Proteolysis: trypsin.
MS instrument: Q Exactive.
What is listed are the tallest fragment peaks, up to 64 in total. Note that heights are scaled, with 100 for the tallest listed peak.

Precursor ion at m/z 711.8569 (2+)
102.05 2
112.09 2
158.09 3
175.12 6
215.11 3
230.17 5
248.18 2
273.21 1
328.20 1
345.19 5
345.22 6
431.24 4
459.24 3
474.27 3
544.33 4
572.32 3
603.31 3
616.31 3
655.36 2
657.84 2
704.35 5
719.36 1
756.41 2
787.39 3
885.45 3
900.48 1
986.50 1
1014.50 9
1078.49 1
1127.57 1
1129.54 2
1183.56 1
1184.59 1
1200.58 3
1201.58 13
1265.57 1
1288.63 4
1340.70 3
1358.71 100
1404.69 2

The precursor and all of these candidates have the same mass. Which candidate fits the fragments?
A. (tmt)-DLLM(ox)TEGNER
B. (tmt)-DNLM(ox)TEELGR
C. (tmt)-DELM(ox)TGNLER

Candidate B.

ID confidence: secure
Fragment annotation: imm(E) 102.05, imm(R-17) 112.09, y1-17 158.09, y1 175.12, y2-17 215.11, cleaved tag 230.17, y3-17 328.20, b1 345.19, y3 345.22, a2 431.24, b2 459.24, y4 474.27, a3 544.33, b3 572.32, y5 603.31, b4-64 655.36, y6 704.35, b4 719.36, b5-64 756.41, y7-64 787.39, b6-64 885.45, y8-64 900.48, b7 1078.49, b8-64 1127.57, b9-64 1184.59